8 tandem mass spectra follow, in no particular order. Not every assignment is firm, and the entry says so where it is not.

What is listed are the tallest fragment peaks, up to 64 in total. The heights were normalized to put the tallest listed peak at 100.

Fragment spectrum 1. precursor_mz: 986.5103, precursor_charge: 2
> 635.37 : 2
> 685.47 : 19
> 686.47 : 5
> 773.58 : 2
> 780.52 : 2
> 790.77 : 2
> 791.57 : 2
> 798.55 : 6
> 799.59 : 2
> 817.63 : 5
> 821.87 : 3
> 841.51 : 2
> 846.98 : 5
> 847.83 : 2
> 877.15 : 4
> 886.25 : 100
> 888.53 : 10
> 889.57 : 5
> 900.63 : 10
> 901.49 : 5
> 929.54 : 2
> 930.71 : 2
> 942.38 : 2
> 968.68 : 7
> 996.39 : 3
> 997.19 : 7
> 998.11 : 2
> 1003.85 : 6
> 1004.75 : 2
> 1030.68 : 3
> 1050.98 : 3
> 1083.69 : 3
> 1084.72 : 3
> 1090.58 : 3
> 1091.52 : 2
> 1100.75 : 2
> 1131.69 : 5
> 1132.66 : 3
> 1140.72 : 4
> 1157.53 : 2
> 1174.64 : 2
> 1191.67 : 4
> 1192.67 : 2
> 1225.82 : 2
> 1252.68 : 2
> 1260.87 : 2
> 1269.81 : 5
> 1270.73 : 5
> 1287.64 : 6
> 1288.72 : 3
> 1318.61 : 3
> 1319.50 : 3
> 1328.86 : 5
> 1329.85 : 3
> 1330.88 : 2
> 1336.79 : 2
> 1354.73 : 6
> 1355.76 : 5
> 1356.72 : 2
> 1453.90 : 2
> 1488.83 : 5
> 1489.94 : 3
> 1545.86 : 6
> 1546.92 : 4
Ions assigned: 635.37 is y7, 888.53 is y10, 1090.58 is y12, 1191.67 is y13, 1354.73 is y14, 929.54 is y18(2+), 780.52 is b6, 968.68 is b8, 1083.69 is b9, 1174.64 is y13-NH3, 1545.86 is b15-H2O, 889.57 is y10 isotope, 1084.72 is b9 isotope, 1091.52 is y12 isotope, 1192.67 is y13 isotope, 1355.76 is y14 isotope
Suggested sequence: LQYLVYTSDPGVGGISSSK via the M+1 peak (confidence 0.99)
Formula: C88H139N21O30; Matched intensity: 19%; Taxon: Chlamydomonas reinhardtii

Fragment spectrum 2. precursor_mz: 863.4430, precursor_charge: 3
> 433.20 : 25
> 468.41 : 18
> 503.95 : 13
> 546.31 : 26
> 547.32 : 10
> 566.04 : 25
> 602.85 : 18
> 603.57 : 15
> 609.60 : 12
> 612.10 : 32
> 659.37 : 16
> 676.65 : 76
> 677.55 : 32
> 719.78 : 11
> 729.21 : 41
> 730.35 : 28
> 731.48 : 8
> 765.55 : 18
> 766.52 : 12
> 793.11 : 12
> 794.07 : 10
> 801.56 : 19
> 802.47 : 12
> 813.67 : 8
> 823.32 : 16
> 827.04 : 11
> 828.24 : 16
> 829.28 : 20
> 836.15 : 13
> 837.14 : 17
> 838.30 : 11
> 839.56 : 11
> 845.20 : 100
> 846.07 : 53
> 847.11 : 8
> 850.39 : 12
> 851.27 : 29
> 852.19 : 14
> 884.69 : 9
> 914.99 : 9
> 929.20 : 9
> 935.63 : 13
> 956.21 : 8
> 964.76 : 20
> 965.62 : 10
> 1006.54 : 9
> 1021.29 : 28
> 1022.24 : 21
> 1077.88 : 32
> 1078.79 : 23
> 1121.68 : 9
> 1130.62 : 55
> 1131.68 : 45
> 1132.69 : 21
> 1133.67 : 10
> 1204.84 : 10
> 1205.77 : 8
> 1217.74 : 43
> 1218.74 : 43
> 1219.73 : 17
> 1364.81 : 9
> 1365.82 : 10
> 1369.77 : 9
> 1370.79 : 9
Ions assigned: 433.20 is y3, 546.31 is y4, 659.37 is y5, 801.56 is y7, 1130.62 is y10, 566.04 is y10(2+), 1217.74 is y11, 1364.81 is y12, 765.55 is b8, 935.63 is b10, 1006.54 is b11, 1121.68 is b12, 612.10 is b13(2+), 1369.77 is b14, 729.21 is b15(2+), 828.24 is b17(2+), 929.20 is b19(2+), 964.76 is b20(2+), 1021.29 is b21(2+), 1077.88 is b22(2+), 676.65 is b14-H2O(2+), 884.69 is b18-H2O(2+), 547.32 is y4 isotope, 802.47 is y7 isotope, 1131.68 is y10 isotope, 1370.79 is b14 isotope
Suggested sequence: TPADAPLVVAADTFSPTMAALLEER via the M+2 peak (confidence 0.99)
Formula: C114H184N28O38S; Matched intensity: 47%; Taxon: Chlamydomonas reinhardtii

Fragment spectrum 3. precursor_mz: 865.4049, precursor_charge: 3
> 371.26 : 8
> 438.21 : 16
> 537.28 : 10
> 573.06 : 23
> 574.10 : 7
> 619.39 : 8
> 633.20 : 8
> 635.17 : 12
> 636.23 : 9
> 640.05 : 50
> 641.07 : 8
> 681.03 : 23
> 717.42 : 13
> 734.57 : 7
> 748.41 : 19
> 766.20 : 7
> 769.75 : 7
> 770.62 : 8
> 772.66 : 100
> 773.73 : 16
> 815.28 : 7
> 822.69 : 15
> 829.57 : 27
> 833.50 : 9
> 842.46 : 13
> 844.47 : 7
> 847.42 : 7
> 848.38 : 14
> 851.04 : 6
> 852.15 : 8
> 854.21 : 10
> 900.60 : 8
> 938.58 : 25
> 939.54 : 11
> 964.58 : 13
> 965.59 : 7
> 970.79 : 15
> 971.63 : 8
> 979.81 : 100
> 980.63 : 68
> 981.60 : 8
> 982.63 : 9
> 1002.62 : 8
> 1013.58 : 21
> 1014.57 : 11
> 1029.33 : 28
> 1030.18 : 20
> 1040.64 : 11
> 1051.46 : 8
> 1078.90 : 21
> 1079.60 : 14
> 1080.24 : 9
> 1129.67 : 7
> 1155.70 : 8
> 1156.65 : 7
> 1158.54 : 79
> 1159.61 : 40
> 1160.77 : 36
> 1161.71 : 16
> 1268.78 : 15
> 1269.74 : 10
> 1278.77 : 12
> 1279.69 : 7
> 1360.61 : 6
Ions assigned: 619.39 is y5, 734.57 is y6, 833.50 is y7, 964.58 is y8, 979.81 is y17(2+), 1029.33 is y18(2+), 438.21 is b3, 537.28 is b4, 766.20 is b13(2+), 1155.70 is b20(2+), 717.42 is y6-NH3, 842.46 is a7, 965.59 is y8 isotope
Suggested sequence: NC[Carbamidomethyl]YVVPHNESSDQVMVDVVHHK via the M+1 peak (confidence 0.85)
Formula: C110H169N33O36S2; Matched intensity: 21%; Taxon: Chlamydomonas reinhardtii

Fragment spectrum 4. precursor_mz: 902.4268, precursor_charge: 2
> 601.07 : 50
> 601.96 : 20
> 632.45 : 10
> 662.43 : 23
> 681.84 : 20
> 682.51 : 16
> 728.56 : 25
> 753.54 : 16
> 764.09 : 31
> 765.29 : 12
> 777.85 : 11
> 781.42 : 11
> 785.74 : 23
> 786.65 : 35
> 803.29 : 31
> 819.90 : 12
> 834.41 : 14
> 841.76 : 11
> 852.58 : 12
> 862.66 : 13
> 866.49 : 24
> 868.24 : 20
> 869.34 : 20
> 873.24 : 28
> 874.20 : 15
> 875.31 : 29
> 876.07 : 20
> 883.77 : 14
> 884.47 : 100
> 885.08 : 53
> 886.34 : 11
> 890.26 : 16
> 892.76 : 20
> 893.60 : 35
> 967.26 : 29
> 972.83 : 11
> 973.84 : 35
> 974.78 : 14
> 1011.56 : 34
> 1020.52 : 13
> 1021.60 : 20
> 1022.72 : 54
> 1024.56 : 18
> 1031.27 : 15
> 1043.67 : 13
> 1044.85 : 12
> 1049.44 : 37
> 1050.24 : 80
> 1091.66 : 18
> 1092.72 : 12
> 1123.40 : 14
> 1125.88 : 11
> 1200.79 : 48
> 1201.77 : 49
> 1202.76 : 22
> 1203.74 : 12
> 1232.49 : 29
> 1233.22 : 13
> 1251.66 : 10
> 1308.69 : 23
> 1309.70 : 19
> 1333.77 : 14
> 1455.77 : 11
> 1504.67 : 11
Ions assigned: 662.43 is y6, 1020.52 is y10, 1091.66 is y11, 1251.66 is y12, 1308.69 is y13, 1455.77 is y14, 728.56 is y14(2+), 764.09 is y15(2+), 1024.56 is b10-H2O, 1123.40 is b11-H2O, 1092.72 is y11 isotope, 1309.70 is y13 isotope
Suggested sequence: YLAFGC[Carbamidomethyl]ADGSVGLMDVK via the M+1 peak (confidence 0.90)
Formula: C79H123N19O25S2; Matched intensity: 15%; Taxon: Chlamydomonas reinhardtii

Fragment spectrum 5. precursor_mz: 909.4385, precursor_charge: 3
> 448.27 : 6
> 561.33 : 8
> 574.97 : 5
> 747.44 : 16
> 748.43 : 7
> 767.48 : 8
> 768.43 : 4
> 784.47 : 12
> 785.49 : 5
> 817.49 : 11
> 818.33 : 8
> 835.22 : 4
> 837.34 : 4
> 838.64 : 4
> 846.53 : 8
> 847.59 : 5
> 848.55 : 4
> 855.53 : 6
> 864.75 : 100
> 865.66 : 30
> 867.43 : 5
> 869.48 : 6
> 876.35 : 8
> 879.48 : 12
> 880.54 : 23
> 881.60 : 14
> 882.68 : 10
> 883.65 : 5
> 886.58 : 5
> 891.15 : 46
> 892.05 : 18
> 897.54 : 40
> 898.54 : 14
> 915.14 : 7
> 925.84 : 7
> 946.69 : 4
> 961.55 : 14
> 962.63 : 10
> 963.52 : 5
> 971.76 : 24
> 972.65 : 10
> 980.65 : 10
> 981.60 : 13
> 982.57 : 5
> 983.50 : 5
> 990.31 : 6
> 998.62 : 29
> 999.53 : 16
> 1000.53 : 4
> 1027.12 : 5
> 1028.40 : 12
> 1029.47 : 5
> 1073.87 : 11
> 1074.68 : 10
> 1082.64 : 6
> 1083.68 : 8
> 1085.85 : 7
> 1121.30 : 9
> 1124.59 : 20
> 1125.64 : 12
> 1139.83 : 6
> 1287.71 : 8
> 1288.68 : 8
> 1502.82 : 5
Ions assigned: 448.27 is y4, 561.33 is y5, 747.44 is y6, 846.53 is y7, 961.55 is y8, 1124.59 is y9, 1287.71 is y10, 1502.82 is y13, 864.75 is y15(2+), 915.14 is y16(2+), 971.76 is y17(2+), 1028.40 is y18(2+), 1085.85 is y19(2+), 1121.30 is y20(2+), 784.47 is b8, 897.54 is b9, 998.62 is b10, 1139.83 is b21(2+), 855.53 is y15-H2O(2+), 767.48 is b8-NH3, 879.48 is b9-H2O, 880.54 is b9-NH3, 980.65 is b10-H2O, 981.60 is b10-NH3, 748.43 is y6 isotope, 768.43 is b8-NH3 isotope, 785.49 is b8 isotope, 847.59 is y7 isotope, 881.60 is b9-NH3 isotope, 898.54 is b9 isotope, 962.63 is y8 isotope, 982.57 is b10-NH3 isotope, 999.53 is b10 isotope, 1125.64 is y9 isotope, 1288.68 is y10 isotope
Suggested sequence: AANDIADLLTPQSGAYYDVWLDGEK via the M+1 peak (confidence 0.95)
Formula: C122H181N29O42; Matched intensity: 66%; Taxon: Chlamydomonas reinhardtii

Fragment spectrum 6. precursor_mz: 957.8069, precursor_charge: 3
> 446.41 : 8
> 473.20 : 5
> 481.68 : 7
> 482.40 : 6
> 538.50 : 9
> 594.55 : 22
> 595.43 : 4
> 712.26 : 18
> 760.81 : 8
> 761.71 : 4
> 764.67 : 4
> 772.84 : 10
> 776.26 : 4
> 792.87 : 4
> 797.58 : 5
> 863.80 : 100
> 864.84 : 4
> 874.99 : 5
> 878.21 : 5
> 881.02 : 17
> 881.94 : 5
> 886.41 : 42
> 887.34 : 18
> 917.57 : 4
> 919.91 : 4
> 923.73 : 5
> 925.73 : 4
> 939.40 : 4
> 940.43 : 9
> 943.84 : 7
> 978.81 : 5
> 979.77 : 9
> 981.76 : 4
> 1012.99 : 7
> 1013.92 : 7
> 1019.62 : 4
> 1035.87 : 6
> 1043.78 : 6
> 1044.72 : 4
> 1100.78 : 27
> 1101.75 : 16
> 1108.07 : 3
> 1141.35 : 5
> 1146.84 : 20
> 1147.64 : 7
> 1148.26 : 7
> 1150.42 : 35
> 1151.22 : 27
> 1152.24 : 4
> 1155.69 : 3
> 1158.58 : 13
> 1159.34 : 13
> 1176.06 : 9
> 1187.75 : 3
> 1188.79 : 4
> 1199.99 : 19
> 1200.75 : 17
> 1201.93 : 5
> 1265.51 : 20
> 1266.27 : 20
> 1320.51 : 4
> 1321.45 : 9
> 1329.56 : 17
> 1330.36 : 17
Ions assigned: 482.40 is y8(2+), 712.26 is y12(2+), 886.41 is y15(2+), 979.77 is y17(2+), 1150.42 is y20(2+), 1199.99 is y21(2+), 1265.51 is y22(2+), 1329.56 is y23(2+), 473.20 is b4, 1320.51 is b12, 1100.78 is y19(2+) or b10
Suggested sequence: NVQMVVNEADGYQPHIIAPEN[Deamidated]GYRR (confidence 0.70); else NVQMVVNEADGYQPHIIAPENGYRR via the M+1 peak (confidence 0.10); else NVQMVVN[Deamidated]EADGYQPHIIAPENGYRR (confidence 0.10)
Taxon: Chlamydomonas reinhardtii

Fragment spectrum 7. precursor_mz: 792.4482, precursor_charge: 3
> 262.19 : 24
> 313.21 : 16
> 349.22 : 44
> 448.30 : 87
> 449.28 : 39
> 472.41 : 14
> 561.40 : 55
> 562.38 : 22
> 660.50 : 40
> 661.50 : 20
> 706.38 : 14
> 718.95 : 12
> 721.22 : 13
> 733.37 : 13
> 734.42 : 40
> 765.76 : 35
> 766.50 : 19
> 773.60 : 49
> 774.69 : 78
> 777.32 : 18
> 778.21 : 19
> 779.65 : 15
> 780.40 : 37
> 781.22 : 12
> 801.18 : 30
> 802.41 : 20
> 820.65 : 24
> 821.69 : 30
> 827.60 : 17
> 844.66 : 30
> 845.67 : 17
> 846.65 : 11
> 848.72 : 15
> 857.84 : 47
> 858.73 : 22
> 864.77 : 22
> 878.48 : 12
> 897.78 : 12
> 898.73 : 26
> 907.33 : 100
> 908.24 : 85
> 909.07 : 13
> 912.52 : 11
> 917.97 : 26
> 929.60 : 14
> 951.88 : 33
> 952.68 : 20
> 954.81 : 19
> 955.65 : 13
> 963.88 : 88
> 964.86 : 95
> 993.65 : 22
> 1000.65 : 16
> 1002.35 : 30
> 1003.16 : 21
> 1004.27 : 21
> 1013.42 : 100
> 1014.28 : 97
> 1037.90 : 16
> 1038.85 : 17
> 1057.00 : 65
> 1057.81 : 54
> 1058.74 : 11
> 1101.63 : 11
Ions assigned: 262.19 is y2, 349.22 is y3, 448.30 is y4, 561.40 is y5, 660.50 is y6, 773.60 is y7, 844.66 is y8, 864.77 is y17(2+), 951.88 is y19(2+), 1002.35 is y20(2+), 1037.90 is y21(2+), 472.41 is b5, 733.37 is b8, 1101.63 is b12, 765.76 is b16(2+), 801.18 is b17(2+), 857.84 is b18(2+), 907.33 is b19(2+), 963.88 is b20(2+), 1013.42 is b21(2+), 1057.00 is b22(2+), 827.60 is y8-NH3, 848.72 is b18-H2O(2+), 954.81 is b20-H2O(2+), 562.38 is y5 isotope, 661.50 is y6 isotope, 845.67 is y8 isotope
Suggested sequence: SVLATSSSSPLALSDIALVLVSSR via the M+2 peak (confidence 0.99)
Formula: C103H181N27O36; Matched intensity: 50%; Taxon: Chlamydomonas reinhardtii

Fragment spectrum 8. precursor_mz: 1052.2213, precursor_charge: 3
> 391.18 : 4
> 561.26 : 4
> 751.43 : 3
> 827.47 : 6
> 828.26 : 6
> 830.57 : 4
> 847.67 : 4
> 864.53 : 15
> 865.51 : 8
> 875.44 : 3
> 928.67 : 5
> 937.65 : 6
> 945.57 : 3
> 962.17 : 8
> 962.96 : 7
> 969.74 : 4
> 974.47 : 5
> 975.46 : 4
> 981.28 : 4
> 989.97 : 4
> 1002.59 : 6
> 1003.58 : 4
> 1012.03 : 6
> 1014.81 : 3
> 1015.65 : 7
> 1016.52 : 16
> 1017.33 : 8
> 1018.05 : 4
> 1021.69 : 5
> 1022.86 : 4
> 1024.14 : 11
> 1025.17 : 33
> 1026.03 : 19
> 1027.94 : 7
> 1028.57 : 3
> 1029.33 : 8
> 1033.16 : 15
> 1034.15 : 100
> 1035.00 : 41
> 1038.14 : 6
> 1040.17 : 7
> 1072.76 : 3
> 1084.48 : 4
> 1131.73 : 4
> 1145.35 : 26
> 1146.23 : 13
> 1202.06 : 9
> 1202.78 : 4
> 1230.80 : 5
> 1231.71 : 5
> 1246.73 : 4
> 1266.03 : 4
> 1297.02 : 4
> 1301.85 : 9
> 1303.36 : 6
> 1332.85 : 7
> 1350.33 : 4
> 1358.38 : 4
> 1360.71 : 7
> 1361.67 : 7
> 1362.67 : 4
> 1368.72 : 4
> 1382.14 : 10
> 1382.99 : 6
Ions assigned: 391.18 is y3, 561.26 is y5, 1002.59 is y10, 1246.73 is y12, 1360.71 is y14, 962.17 is y19(2+), 1012.03 is y20(2+), 1145.35 is y23(2+), 1202.06 is y24(2+), 1301.85 is y26(2+), 1358.38 is y27(2+), 751.43 is b8, 864.53 is b9, 1230.80 is b13, 1332.85 is b28(2+), 1382.14 is b29(2+), 865.51 is b9 isotope, 1003.58 is y10 isotope, 1361.67 is y14 isotope
Suggested sequence: GGPQVLAQLPVAVN[Deamidated]SFDVGGPFGADVVAVTDR via the M+1 peak (confidence 0.75); else GGPQVLAQLPVAVNSFDVGGPFGADVVAVTDR via the M+2 peak (confidence 0.15)
Taxon: Chlamydomonas reinhardtii

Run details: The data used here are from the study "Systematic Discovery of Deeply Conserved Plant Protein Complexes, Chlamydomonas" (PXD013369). Sample organism: Chlamydomonas reinhardtii. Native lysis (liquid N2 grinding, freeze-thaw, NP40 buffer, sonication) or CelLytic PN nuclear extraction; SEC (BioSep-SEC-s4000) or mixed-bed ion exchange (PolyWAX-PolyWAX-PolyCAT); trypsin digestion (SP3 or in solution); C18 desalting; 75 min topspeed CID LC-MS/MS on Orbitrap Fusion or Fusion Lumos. enzyme=trypsin. The fragment scans are low resolution (about ±0.5 m/z).